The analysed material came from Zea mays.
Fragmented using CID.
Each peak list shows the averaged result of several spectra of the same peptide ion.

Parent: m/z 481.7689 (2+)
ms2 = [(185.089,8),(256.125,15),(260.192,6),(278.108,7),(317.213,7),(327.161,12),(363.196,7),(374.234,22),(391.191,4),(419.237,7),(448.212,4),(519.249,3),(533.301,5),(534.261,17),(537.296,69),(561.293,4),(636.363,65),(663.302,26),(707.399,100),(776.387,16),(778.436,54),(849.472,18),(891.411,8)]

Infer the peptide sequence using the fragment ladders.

With m/z 481.7689 and charge 2+, the precursor has a neutral mass of 961.523 Da.

y series from the C-terminal end, starting value H2O + H+ (19.018):
y2 260.192: +241.174 = a gap, perhaps K + L/I
y3 317.213: +57.021 = G
y4 374.234: +57.021 = G
y5 537.296: +163.062 = Y
y6 636.363: +99.067 = V
y7 707.399: +71.036 = A
y8 778.436: +71.037 = A
y9 849.472: +71.036 = A
Step from the final y ion to the whole peptide (MH+): 113.06 = A with the terminal +42.01

b series, N-terminal residue first, counted from a proton (1.007):
b2 185.089: +184.082 = a gap, perhaps P + S
b3 256.125: +71.036 = A
b4 327.161: +71.036 = A

These steps get as far as (+42.01)-AAAAVYGG(241.174 Da), leaving the gaps open.

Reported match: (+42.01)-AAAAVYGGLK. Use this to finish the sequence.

- LK: calculated 241.179, observed 241.174
Its calculated mass is 961.523 Da, and the precursor gives 961.523.

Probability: 99%
Annotated peaks:
185.089	b2
256.125	b3
260.192	y2
278.108	internal-YGG
317.213	y3
327.161	b4
374.234	y4
391.191	internal-AVYG
537.296	y5
636.363	y6
707.399	y7
778.436	y8
849.472	y9